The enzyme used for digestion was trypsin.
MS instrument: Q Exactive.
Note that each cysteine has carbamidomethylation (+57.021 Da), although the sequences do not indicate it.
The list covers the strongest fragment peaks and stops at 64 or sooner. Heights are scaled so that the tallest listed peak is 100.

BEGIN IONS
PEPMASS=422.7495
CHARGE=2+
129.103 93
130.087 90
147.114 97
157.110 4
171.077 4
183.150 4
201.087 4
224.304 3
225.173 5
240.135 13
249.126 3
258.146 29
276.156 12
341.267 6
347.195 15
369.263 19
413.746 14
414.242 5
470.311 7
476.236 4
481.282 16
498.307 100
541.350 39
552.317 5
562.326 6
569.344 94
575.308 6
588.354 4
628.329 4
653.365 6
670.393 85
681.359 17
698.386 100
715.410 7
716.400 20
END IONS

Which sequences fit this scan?
* RIVEAEK (confident, 99%)

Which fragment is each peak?
698.386: b(6)
498.307: b(4)
147.114: y(1)
569.344: b(5)
129.103: y(1)-H2O
130.087: y(1)-NH3
670.393: a(6)
541.350: a(5)
258.146: y(2)-H2O
369.263: b(3)
681.359: b(6)-NH3
481.282: b(4)-NH3
347.195: y(3)
413.746: precursor-H2O^2
276.156: y(2)
470.311: a(4)
575.308: y(5)
341.267: a(3)
414.242: precursor-NH3^2
552.317: b(5)-NH3
201.087: internal EA
476.236: y(4)

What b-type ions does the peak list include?
b3, b4, b5 and b6.